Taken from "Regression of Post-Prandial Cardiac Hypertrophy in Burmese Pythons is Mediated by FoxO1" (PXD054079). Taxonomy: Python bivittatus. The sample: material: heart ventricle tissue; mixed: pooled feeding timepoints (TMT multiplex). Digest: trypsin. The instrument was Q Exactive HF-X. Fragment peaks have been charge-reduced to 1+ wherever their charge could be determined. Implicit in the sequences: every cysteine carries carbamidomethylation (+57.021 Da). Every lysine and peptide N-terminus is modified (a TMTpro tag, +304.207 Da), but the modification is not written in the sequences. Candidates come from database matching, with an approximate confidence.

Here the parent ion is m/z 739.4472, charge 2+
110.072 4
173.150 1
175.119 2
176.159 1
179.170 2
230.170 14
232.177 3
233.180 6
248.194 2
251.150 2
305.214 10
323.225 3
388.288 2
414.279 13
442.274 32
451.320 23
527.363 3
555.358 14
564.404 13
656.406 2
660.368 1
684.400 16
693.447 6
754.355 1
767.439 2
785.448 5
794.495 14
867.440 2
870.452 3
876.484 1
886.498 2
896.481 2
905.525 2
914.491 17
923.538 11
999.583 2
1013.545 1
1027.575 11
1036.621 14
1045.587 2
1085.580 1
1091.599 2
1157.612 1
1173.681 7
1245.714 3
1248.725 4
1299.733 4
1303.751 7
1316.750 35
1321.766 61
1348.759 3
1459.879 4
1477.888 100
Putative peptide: HLETEIK
P(correct): 0.99
Modified residues: only the fixed ones
Molecular formula: C54[13C]14H114N12[15N]4O19
Calculated mass: 1476.8797 Da
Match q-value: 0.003
Protein match: Nebulette isoform X1 (NEBL, A0A9F2NVJ8)
Position in protein: 524-530
Labelled peaks: immonium H (110.072); cleaved tag (305.214); a1 (414.279); b1 (442.274); y1 (451.320); a2 (527.363); b2 (555.358); y2 (564.404); a3 (656.406); b3 (684.400); y3 (693.447); b4-18 (767.439); b4 (785.448); y4 (794.495); a5 (886.498); b5-18 (896.481); y5-18 (905.525); b5 (914.491); y5 (923.538); a6 (999.583); b6 (1027.575); y6 (1036.621); parent (1477.888)